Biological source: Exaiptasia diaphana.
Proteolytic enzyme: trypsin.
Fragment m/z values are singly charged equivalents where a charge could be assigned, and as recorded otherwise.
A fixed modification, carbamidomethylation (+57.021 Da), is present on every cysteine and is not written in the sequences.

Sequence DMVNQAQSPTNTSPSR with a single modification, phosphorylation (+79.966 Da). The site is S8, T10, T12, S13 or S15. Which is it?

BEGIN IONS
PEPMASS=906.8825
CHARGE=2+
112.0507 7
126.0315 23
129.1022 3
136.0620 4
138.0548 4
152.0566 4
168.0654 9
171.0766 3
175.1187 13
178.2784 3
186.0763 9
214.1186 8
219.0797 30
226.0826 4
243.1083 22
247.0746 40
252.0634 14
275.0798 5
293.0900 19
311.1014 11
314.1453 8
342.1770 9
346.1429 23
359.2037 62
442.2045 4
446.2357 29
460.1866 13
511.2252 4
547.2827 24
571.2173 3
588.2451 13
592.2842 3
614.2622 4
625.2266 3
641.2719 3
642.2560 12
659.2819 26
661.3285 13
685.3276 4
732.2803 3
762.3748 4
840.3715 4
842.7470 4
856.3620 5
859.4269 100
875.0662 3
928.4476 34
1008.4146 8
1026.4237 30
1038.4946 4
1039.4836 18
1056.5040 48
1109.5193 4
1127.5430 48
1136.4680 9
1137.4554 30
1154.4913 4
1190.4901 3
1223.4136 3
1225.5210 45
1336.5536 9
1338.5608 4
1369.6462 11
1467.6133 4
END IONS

Compatible with y7 at 762.3748 and y8 at 859.4269: S8. Not compatible: T10. Take y5 at 547.2827, y6 at 661.3285 and y8 at 859.4269: this evidence fits S8 and not T12. Localization to S8 is in line with y4 at 446.2357, y5 at 547.2827 and y8 at 859.4269; localization to S13 is not. Assigned site S8: DMVNQAQS(ph)PTNTSPSR.

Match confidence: 0.99
Interpreted peaks:
y1	175.12
internal VN	214.12
a2	219.08
internal NQ	243.11
b2	247.07
internal NQA	314.15
y3-17	342.18
b3	346.14
y3	359.20
internal NQAQ	442.20
y4	446.24
b4	460.19
y5	547.28
b5-17	571.22
b5	588.25
b6-18	641.27
b6-17	642.26
b6	659.28
y6	661.33
y13-98(2+)	685.33
y7	762.37
y15-18(2+)	840.37
b8-98	856.36
y8	859.43
y9-98	928.45
y9-18	1008.41
y9	1026.42
y10-98	1056.50
y11-98	1127.54
y10-18	1136.47
y10-17	1137.46
y10	1154.49
y11	1225.52
y12-17	1336.55
y13-98	1369.65
y13	1467.61